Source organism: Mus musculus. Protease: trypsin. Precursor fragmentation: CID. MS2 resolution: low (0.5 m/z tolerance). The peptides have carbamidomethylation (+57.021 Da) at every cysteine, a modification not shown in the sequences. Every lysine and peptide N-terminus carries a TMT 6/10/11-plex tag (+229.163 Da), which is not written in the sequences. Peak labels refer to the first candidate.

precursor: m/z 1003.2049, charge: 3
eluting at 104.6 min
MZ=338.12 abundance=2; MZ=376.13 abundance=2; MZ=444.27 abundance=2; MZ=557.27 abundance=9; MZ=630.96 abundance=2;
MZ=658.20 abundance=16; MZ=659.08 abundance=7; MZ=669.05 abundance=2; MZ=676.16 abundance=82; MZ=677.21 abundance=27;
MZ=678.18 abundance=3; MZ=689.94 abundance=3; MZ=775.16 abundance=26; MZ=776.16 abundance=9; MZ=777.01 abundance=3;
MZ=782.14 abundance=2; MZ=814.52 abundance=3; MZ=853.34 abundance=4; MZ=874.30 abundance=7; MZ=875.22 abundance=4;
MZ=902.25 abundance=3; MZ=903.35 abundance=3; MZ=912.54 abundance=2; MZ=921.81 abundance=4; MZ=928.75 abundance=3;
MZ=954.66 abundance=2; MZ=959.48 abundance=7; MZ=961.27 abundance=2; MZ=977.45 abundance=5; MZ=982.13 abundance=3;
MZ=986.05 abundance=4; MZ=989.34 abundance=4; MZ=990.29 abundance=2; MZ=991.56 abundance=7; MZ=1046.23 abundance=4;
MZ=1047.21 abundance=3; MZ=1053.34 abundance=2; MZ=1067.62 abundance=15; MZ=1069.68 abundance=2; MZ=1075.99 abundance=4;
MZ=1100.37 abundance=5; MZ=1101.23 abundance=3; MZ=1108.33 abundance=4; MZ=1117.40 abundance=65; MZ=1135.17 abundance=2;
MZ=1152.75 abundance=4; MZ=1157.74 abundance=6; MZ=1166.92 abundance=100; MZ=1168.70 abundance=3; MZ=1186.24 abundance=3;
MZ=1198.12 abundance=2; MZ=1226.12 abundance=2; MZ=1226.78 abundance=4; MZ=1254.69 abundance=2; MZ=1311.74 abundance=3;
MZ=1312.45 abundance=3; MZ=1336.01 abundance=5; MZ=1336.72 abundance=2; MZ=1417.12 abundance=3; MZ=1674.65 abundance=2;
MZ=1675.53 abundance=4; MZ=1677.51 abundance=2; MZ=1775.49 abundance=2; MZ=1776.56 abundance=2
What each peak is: y2 = 338.12, b2 = 444.27, b3 = 557.27, b4 = 658.20, y5 = 676.16, y5 M+1 = 677.21, y6 = 775.16, y6 M+1 = 776.16, b14^2 = 814.52, y7 = 874.30, y7 M+1 = 875.22, b6 = 902.25, b17^2 = 986.05, b7 = 989.34, b7 M+1 = 990.29, b8 = 1046.23, b8 M+1 = 1047.21, y19^2 = 1053.34, b18^2 = 1067.62, b19^2 = 1117.40, b20^2 = 1166.92, y22^2 = 1226.12, b24^2 = 1417.12
Hits:
#1 TILTPFSGPPTSQADLDYVVPQIYR, probable, 90%
Mods: only the fixed ones | Elemental formula: C136[13C]4H216N31[15N]O41 | Explained intensity: 74% | Bonds covered: 13 of 24 | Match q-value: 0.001 | From protein: GPI ethanolamine phosphate transferase 3, catalytic subunit (Pigo, Q9JJI6) | Organism: Mus musculus | Observed mass: 3006.593 Da | Order not fixed by the main ion series: T1-I2, P5-F6, P9-A14, D15-D17, P21-I23